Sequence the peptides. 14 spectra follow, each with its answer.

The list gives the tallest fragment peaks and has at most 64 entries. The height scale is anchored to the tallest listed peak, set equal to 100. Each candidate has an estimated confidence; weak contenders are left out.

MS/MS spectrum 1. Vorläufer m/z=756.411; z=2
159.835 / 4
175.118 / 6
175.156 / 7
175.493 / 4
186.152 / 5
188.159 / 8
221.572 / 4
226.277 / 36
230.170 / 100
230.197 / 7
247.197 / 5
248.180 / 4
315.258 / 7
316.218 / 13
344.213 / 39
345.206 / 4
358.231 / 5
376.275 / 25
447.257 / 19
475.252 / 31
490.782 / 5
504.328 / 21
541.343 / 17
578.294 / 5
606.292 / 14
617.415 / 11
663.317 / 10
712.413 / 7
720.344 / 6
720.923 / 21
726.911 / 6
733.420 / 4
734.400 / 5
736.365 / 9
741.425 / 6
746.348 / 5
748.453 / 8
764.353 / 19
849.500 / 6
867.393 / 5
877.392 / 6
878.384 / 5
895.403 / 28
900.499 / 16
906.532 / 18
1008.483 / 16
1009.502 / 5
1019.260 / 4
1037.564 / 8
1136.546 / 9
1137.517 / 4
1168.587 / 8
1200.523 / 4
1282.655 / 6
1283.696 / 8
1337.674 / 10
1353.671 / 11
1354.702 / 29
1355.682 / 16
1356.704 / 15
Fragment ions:
230.170: whole tag
316.218: a1
344.213: b1
376.275: y1
447.257: a2
475.252: b2
504.328: y2
578.294: a3
606.292: b3
617.415: y3
663.317: b4
736.365: a5
746.348: b5-H2O
748.453: y4
764.353: b5
849.500: y5
877.392: b6-H2O
878.384: b6-NH3
895.403: b6
906.532: y6
1008.483: b7
1037.564: y7
1136.546: b8
1168.587: y8
Leading candidate: (tmt)-NMMGTMIQK(tmt) (confidence 99%)

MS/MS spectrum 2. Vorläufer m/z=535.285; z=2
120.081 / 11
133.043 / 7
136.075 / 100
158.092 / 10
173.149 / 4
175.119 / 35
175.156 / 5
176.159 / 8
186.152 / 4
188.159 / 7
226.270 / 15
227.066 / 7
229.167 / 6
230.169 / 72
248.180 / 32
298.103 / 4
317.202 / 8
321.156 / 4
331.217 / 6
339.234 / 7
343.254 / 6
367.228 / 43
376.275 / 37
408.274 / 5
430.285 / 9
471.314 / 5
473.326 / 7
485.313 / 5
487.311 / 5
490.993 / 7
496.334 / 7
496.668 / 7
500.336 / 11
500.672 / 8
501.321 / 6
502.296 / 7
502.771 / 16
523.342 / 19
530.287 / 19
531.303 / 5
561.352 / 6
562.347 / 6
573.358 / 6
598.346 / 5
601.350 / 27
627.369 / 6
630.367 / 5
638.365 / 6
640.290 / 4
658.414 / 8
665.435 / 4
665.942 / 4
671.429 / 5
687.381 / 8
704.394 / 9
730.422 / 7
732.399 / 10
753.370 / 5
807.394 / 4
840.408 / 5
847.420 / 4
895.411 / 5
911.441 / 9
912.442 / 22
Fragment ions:
136.075: Imm-Y
158.092: y1-NH3
175.119: y1
230.169: whole tag
317.202: b1
321.156: y2-NH3
430.285: b2
487.311: b3
573.358: a4
601.350: b4
640.290: y5
704.394: a5
732.399: b5
753.370: y6
Leading candidate: (tmt)-SLGNMYR (confidence 98%)

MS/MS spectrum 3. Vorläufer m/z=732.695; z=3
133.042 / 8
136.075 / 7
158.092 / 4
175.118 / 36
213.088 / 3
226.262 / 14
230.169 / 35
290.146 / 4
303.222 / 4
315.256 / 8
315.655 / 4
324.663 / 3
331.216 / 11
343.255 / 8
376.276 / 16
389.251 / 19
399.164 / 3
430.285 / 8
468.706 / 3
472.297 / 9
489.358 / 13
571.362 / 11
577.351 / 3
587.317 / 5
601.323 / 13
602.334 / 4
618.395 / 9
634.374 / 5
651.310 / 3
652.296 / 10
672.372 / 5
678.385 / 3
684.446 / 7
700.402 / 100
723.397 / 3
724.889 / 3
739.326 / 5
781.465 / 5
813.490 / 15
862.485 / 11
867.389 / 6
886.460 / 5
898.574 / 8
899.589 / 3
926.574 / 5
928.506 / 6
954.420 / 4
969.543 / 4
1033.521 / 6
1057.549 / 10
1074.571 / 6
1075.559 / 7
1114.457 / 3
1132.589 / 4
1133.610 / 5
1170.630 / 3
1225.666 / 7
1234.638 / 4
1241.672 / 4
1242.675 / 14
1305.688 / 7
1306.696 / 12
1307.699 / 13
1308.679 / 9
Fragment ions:
133.042: Imm-C(cam)
136.075: Imm-Y
230.169: whole tag
376.276: y1
489.358: y2
618.395: y3
652.296: b3
739.326: b4
781.465: y4
867.389: b5
954.420: b6
969.543: y6
1114.457: b7
1242.675: y8
Leading candidate: (tmt)-DFC(cam)SQSC(cam)LSTYELK(tmt) (confidence 99%)

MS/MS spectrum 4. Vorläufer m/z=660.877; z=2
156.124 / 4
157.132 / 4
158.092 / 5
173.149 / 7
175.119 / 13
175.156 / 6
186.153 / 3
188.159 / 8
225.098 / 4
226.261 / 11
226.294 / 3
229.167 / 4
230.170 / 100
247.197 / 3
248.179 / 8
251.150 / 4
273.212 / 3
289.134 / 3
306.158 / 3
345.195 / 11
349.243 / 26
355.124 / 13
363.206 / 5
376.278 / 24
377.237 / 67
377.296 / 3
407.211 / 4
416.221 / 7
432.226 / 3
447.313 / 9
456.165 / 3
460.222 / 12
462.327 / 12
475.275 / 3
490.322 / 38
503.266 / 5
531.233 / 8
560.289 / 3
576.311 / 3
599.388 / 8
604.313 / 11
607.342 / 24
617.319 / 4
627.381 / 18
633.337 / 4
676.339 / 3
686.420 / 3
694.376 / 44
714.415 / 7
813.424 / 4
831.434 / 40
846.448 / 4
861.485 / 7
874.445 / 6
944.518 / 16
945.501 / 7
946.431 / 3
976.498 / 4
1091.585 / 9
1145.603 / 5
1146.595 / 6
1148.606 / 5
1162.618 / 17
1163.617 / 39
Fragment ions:
225.098: internal HS
230.170: whole tag
251.150: internal IH
349.243: a1
376.278: y1
377.237: b1
416.221: y5++
447.313: y2
456.165: internal HSC(cam)A
462.327: a2
490.322: b2
599.388: a3
607.342: y3
627.381: b3
686.420: a4
694.376: y4
714.415: b4
813.424: y5-H2O
831.434: y5
846.448: a5
874.445: b5
944.518: y6
Leading candidate: (tmt)-FIHSC(cam)AK(tmt) (confidence 99%)

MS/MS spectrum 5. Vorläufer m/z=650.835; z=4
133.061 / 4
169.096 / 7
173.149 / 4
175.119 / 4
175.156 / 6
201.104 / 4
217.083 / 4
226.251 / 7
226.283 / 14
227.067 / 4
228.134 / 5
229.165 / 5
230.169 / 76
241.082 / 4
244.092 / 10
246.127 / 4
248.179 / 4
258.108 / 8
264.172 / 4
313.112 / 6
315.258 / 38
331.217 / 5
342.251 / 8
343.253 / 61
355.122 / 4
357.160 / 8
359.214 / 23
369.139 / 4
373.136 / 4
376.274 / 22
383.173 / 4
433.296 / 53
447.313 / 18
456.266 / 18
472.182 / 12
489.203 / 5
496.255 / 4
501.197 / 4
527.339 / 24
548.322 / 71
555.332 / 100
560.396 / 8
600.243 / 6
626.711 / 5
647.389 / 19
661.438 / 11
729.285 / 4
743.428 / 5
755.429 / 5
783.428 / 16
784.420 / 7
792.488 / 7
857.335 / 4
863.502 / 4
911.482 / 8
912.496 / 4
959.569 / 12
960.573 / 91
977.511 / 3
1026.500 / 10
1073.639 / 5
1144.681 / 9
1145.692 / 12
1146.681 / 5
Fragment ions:
230.169: whole tag
331.217: a1
355.122: internal DQE-H2O
357.160: internal PMQ
359.214: b1
373.136: internal DQE
376.274: y1
433.296: y2
456.266: b2
472.182: internal PMQD
527.339: a3
548.322: y3
555.332: b3
600.243: internal PMQDQ
647.389: y4
729.285: internal PMQDQE
755.429: a5
783.428: b5
911.482: b6
977.511: y7
1026.500: b7
Leading candidate: (tmt)-EPVPMQDQEQVLNDTVDGK(tmt) (confidence 99%)

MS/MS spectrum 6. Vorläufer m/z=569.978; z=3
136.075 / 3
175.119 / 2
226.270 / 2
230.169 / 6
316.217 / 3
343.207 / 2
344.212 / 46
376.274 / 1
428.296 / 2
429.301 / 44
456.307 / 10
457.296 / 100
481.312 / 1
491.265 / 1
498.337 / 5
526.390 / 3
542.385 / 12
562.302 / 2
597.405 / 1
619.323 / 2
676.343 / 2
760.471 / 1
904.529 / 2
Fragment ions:
136.075: Imm-Y
175.119: y1
230.169: whole tag
481.312: y4-NH3
491.265: b3
498.337: y4
562.302: b4
597.405: y5
619.323: b5
676.343: b6
760.471: y6
904.529: y8
Leading candidate: (tmt)-SSSAGGQGSYVPLLR (confidence 90%)

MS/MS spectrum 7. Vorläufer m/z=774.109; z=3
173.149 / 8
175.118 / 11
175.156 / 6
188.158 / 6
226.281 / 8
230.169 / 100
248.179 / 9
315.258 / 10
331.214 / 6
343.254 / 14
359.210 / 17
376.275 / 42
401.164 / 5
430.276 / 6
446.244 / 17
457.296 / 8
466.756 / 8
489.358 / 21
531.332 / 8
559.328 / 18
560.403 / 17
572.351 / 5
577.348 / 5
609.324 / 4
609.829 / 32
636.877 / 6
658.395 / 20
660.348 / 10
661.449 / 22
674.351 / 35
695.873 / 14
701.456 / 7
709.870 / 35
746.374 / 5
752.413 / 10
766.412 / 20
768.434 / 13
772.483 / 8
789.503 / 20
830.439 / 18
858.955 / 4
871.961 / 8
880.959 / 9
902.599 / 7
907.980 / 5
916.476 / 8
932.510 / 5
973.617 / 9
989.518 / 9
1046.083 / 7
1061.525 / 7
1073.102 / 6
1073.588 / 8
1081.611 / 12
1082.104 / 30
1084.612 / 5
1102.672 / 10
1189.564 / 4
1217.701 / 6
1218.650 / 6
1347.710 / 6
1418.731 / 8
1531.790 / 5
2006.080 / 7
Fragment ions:
230.169: whole tag
315.258: a1
343.254: b1
376.275: y1
457.296: b2
489.358: y2
560.403: y3
609.829: b6++
661.449: y4
674.351: b7++
709.870: b8++
746.374: b4
766.412: b9++
768.434: prec-NH3+++
772.483: y5-NH3
789.503: y5
830.439: b10++
871.961: b11-H2O++
880.959: b11++
902.599: y6
907.980: b12-NH3++
916.476: b12++
932.510: y12++
973.617: y7
989.518: y13++
1102.672: y8
1217.701: y9
1218.650: b6
1347.710: b7
1418.731: b8
1531.790: b9
Leading candidate: (tmt)-LNC(cam)EK(tmt)DEAIQTALK(tmt) (confidence 99%)

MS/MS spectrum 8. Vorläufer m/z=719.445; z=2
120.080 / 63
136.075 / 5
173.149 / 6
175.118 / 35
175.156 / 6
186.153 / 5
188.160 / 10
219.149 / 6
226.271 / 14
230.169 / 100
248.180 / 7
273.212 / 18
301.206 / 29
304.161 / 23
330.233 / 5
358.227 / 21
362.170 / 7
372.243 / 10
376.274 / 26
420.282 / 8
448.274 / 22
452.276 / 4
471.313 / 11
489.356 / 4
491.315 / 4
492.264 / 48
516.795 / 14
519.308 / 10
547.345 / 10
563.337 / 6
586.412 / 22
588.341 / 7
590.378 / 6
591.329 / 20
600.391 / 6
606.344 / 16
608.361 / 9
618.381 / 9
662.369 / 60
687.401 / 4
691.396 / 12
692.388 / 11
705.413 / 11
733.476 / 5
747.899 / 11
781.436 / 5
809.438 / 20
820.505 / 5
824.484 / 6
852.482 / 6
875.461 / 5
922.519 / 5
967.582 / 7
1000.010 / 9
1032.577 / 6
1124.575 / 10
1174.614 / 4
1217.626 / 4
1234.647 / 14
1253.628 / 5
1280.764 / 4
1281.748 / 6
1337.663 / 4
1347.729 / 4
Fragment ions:
120.080: Imm-F
230.169: whole tag
330.233: a1
358.227: b1
376.274: y1
471.313: b2
489.356: y2
586.412: y3
590.378: a3
618.381: b3
687.401: b4-H2O
705.413: b4
733.476: y4
820.505: y5
824.484: a5
852.482: b5
967.582: y6
Leading candidate: (tmt)-QLFSFPIK(tmt) (confidence 99%)

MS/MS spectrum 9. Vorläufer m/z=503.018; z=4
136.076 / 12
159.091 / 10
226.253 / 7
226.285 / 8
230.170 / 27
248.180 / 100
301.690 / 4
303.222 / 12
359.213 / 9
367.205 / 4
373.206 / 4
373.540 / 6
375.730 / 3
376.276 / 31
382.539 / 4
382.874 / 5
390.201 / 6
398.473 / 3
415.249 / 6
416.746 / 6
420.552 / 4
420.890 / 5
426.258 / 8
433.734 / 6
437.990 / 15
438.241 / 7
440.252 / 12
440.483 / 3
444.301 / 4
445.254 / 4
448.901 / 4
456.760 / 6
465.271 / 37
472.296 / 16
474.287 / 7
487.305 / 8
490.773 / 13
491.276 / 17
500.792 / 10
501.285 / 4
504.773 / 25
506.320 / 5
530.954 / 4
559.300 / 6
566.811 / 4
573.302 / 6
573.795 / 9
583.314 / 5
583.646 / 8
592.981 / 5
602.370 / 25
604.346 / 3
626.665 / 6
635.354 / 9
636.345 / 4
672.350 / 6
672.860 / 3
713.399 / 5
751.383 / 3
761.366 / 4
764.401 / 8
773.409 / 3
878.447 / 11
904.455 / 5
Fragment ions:
136.076: Imm-Y
230.170: whole tag
359.213: b1
416.746: y5++
444.301: a2
456.760: y6-NH3++
465.271: y6++
472.296: b2
500.792: y7++
635.354: b3
764.401: b4
878.447: b5
Leading candidate: (tmt)-EIYENMAPGENK(tmt)R (confidence 99%)

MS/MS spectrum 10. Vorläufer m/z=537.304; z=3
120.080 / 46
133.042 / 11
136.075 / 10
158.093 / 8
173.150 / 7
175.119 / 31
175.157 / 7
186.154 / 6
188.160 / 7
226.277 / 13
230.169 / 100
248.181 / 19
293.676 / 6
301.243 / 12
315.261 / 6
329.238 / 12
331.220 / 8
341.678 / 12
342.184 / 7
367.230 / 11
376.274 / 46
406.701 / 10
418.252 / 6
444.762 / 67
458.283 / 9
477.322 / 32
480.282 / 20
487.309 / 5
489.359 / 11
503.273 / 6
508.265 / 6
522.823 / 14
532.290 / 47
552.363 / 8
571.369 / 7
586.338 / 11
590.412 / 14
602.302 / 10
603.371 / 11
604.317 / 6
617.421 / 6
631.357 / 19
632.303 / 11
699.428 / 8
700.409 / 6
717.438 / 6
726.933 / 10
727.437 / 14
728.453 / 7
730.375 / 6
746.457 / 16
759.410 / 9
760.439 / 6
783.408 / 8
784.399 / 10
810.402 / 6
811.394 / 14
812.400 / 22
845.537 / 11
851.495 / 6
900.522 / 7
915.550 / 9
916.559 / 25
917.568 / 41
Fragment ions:
133.042: Imm-C(cam)
230.169: whole tag
331.220: b1
376.274: y1
418.252: b2
477.322: y2
532.290: b3
590.412: y3
631.357: b4
759.410: b5
851.495: y5
Leading candidate: (tmt)-TSNVQTC(cam)LTK(tmt) (confidence 99%)

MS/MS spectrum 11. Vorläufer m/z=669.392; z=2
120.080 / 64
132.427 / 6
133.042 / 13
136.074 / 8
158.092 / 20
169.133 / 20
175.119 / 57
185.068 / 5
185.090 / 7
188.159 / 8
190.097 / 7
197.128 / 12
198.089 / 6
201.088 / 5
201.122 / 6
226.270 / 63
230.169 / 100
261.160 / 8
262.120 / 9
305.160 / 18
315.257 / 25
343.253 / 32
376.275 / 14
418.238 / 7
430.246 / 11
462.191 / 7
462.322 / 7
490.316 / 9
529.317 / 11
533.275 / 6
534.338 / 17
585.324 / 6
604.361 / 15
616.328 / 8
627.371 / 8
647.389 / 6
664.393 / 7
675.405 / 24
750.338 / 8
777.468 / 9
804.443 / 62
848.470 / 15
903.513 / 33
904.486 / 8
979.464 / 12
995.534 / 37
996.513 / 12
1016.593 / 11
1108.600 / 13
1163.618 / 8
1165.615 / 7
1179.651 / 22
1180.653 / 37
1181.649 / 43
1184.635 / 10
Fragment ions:
120.080: Imm-F
158.092: y1-NH3
175.119: y1
201.088: internal AE
230.169: whole tag
261.160: internal LF
262.120: internal FN
305.160: y2-NH3
315.257: a1
343.253: b1
418.238: y3-NH3
462.322: a2
490.316: b2
534.338: y4
604.361: b3
675.405: b4
804.443: b5
848.470: y7
903.513: b6
995.534: y8
1016.593: b7
Leading candidate: (tmt)-IFNAEVLFR (confidence 99%)

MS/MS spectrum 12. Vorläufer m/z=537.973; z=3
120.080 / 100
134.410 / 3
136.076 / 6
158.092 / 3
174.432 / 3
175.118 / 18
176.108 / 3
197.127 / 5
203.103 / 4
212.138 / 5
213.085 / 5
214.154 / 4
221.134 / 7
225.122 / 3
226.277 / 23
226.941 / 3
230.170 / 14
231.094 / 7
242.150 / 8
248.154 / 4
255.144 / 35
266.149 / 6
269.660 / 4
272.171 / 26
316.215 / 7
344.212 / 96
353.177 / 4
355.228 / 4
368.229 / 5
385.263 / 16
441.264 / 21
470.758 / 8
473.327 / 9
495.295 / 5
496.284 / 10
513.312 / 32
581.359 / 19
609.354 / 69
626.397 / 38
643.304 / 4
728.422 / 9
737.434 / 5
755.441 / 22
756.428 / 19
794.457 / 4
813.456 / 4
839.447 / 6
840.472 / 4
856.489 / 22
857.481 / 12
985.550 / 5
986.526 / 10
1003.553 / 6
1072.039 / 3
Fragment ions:
120.080: Imm-F
158.092: y1-NH3
175.118: y1
214.154: internal LQ-CO
230.170: whole tag
242.150: internal LQ
255.144: y2-NH3
266.149: internal PPA
272.171: y2
316.215: a1
344.212: b1
368.229: y3-NH3
441.264: b2
496.284: y4-NH3
513.312: y4
581.359: a4
609.354: b4
626.397: y5
643.304: internal PPAFTE
737.434: y6-H2O
755.441: y6
756.428: b5
856.489: y7
985.550: y8-H2O
1003.553: y8
Leading candidate: (tmt)-NPPAFTELQLPR (confidence 99%)

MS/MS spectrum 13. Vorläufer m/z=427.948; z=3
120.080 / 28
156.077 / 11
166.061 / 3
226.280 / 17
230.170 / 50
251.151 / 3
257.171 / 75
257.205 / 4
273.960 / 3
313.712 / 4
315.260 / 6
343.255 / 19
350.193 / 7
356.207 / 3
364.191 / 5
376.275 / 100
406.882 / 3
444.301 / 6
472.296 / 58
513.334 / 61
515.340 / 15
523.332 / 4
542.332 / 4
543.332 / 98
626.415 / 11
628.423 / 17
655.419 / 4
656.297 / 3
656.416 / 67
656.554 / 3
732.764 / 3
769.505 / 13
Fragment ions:
230.170: whole tag
251.151: internal LH
257.171: y2++
313.712: y3++
315.260: a1
343.255: b1
376.275: y1
444.301: a2
472.296: b2
513.334: y2
515.340: a3
543.332: b3
626.415: y3
628.423: a4
656.416: b4
769.505: b5
Leading candidate: (tmt)-IEALLHK(tmt) (confidence 99%)

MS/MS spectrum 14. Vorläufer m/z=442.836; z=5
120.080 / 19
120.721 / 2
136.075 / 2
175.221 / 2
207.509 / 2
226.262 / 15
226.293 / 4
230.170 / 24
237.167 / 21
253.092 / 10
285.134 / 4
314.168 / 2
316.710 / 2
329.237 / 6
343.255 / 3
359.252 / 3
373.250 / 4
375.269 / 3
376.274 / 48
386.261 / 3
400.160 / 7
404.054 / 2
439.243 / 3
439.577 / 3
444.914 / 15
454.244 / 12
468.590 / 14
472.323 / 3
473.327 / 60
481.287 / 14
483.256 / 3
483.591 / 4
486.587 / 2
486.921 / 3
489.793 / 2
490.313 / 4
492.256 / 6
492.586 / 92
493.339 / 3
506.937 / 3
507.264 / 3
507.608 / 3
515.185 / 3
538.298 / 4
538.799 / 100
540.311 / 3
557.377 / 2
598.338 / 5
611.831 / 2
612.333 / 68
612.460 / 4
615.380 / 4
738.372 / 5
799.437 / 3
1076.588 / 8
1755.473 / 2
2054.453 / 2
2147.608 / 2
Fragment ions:
120.080: Imm-F
230.170: whole tag
237.167: y2++
253.092: internal HD
285.134: internal FH
316.710: b3++
359.252: y1-NH3
373.250: b4++
376.274: y1
400.160: internal DFH
454.244: b9+++
473.327: y2
481.287: b6++
492.586: b10+++
515.185: internal DDFH
538.799: b7++
612.333: b8++
615.380: b3-NH3
738.372: b10++
1076.588: b7
Leading candidate: (tmt)-RVFITDDFHDMMPK(tmt) (confidence 98%)

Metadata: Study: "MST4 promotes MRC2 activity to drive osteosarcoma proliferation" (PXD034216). The origin of the sample is Homo sapiens. Proteins were proteolysed with trypsin. Instrument: Orbitrap Fusion (fragmentation by HCD).